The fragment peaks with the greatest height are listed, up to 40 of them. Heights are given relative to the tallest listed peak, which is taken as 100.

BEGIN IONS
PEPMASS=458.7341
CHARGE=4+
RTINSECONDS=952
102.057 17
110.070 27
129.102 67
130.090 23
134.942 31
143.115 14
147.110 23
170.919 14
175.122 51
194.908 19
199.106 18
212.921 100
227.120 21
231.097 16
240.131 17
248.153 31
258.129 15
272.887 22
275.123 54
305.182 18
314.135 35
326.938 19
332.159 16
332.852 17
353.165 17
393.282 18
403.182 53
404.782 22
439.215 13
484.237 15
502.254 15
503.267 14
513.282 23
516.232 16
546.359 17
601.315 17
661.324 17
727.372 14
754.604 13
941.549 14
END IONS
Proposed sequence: HHGAVVEPEEKEEITK, 0.90
Chemical formula: C79H126N22O28
Calculated monoisotopic mass: 1830.9112 Da
Error: -2.1 ppm
Intensity explained: 33%
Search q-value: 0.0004
Protein's organism: Corynebacterium glutamicum
Measured neutral mass: 1830.907 Da
Residues whose order the peaks leave open: G3-A4, E7-P8, E9-T15
Fragment matches: y1-H2O+ at 129.102 | b2+ at 275.123 | b4+ at 403.182 | b3-H2O+ at 314.135 | imm(H) at 110.070 | y1+ at 147.110 | b6+ at 601.315 | b5+ at 502.254 | b5-H2O+ at 484.237 | y8++ at 503.267

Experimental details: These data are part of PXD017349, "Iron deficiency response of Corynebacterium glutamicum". The sample originates from Corynebacterium glutamicum ATCC 13032. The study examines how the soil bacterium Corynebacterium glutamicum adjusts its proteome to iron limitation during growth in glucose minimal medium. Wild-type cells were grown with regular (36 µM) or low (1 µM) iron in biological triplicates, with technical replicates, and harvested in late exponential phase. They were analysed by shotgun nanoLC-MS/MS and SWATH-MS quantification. The sample: strain: ATCC 13032; genotype: wild type; material: cells; medium: glucose minimal medium; time: late exponential phase; treatment: regular iron; dose: 36 µM iron. The sample was digested using trypsin. Spectrometer: TripleTOF 6600.